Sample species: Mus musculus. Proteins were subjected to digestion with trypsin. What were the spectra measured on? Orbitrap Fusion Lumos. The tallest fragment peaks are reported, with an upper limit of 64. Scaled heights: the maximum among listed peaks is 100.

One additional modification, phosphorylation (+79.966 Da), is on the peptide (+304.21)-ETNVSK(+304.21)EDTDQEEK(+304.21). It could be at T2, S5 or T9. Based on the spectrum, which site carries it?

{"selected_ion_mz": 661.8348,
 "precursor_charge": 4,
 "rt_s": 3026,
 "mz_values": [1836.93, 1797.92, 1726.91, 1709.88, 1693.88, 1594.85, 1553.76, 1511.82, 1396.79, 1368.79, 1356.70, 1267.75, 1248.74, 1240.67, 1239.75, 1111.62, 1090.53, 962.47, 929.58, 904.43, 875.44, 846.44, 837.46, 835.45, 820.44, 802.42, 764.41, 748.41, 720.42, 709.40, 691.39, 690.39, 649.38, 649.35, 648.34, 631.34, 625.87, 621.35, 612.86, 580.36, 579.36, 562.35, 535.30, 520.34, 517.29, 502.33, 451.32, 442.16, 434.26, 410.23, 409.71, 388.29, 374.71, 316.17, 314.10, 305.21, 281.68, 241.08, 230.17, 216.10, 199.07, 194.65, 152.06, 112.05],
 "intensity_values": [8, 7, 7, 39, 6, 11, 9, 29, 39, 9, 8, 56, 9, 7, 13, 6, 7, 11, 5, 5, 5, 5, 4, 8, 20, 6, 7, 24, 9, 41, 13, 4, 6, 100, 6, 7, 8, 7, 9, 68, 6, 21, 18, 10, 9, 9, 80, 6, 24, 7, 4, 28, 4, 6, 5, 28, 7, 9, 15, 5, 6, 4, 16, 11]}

Checked against b6 at 1267.75, b7 at 1396.79 and b8 at 1511.82: T9 fits, no fit for S5. The signal assigned to b3 at 649.35, b6 at 1267.75 and b7 at 1396.79 is compatible with T9 and not with T2. T9 is the modified position, so the peptide reads (+304.21)-ETNVSK(+304.21)EDT(+79.97)DQEEK(+304.21).

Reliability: 0.98
Peak identities: 216.10 = internal TN; 281.68 = y2-H2O^2; 305.21 = tag ion; 410.23 = y4-H2O^2; 434.26 = b1; 451.32 = y1; 502.33 = internal SK(+304.21)-H2O; 517.29 = b2-H2O; 520.34 = internal SK(+304.21); 535.30 = b2; 562.35 = y2-H2O; 580.36 = y2; 621.35 = a3; 625.87 = b6-NH3^2; 631.34 = b3-H2O; 649.35 = b3; 649.38 = internal SK(+304.21)E; 690.39 = b7-NH3^2; 691.39 = y3-H2O; 709.40 = y3; 720.42 = a4; 748.41 = b4; 764.41 = internal SK(+304.21)ED; 820.44 = y4-NH3; 835.45 = b5; 837.46 = y4; 904.43 = b10^2; 1239.75 = a6; 1267.75 = b6; 1368.79 = a7; 1396.79 = b7; 1511.82 = b8; 1594.85 = b9-H3PO4; 1709.88 = b10-H3PO4